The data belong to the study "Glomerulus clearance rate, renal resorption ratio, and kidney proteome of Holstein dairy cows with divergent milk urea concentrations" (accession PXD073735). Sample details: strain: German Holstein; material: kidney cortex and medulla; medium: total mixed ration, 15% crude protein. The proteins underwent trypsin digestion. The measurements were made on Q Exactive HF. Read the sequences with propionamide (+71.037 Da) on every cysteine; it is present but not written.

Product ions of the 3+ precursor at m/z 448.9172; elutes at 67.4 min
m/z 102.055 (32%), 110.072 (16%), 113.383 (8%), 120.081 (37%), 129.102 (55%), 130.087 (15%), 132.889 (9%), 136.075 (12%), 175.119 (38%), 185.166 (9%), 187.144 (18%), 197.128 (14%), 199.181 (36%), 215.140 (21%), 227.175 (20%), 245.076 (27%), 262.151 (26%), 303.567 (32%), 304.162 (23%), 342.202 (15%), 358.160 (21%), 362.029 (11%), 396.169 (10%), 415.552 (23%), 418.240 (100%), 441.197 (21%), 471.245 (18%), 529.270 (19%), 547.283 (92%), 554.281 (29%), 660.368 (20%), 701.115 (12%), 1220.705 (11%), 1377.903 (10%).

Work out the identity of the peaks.
175.12: y1 +R, 262.15: y2 +S, 418.24: y4 +GV, 547.28: y5 +E, 660.37: y6 +L, 227.18: b2 +LL, 342.20: b3 +D, 471.25: b4 +E, 529.27: y5-H2O, 199.18: a2, 187.14: internal-LT-CO, 197.13: internal-LT-H2O, 215.14: internal-LT, 245.08: internal-DE, 358.16: internal-LDE, 102.06: E immonium

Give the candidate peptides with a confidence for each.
{"LLDELTLEGVSR": "99%"}

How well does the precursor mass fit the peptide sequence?
theoretical_mz=448.9172; error=+0.1 ppm.

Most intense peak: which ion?
Ion: y4. m/z: 418.240. Corresponds to the last 4 residues (GVSR), charge 1+.

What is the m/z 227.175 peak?
The ion at m/z 227.175 is b2, corresponding to the first 2 residues (LL), charge 1+.

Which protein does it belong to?
NAD-dependent protein deacetylase sirtuin-2 (SIRT2, F6QK60), residues 125 to 136.